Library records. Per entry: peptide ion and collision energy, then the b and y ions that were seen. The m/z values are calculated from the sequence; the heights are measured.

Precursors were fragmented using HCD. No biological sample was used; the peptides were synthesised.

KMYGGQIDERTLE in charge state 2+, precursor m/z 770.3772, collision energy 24
148.060 42 y1
260.143 238 b2
261.145 42 y2
423.206 200 b3
480.228 51 b4
518.293 138 y4
589.785 74 b10 2+
640.309 115 b11 2+
640.810 192 y11 2+
647.336 999 y5
665.308 54 b6
696.851 649 b12 2+
706.330 189 y12 2+
762.363 551 y6
778.392 131 b7
875.447 149 y7
893.419 655 b8
1003.505 80 y8
1060.527 188 y9
1117.548 343 y10
1280.612 533 y11
1411.652 184 y12

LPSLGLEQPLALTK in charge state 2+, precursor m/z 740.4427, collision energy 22
147.113 259 y1
211.144 316 b2
248.160 357 y2
298.176 243 b3
361.245 237 y3
411.260 224 b4
432.282 184 y4
450.263 74 y8 2+
468.282 113 b5
535.316 239 y10 2+
581.366 142 b6
591.858 58 y11 2+
635.374 158 y12 2+
642.419 999 y6
683.901 793 y13 2+
710.408 175 b7
770.477 453 y7
838.467 217 b8
899.520 617 y8
1012.604 172 y9
1069.625 498 y10
1119.641 96 b11
1232.725 96 b12
1269.741 167 y12

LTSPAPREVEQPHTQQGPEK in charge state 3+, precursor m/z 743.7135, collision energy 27
147.113 225 y1
215.139 332 b2
373.208 103 y3
430.230 178 y4
462.730 83 y8 2+
511.257 792 y9 2+
575.286 177 y10 2+
604.817 149 b11 2+
686.347 108 y6
689.341 103 y12 2+
721.873 178 b13 2+
772.397 111 b14 2+
787.394 395 y7
880.440 148 y15 2+
900.455 142 b16 2+
924.453 157 y8
928.966 245 b17 2+
964.485 900 y17 2+
1008.001 999 y18 2+
1021.506 458 y9
1042.014 434 b19 2+
1058.525 358 y19 2+
1080.568 336 b10
1208.627 495 b11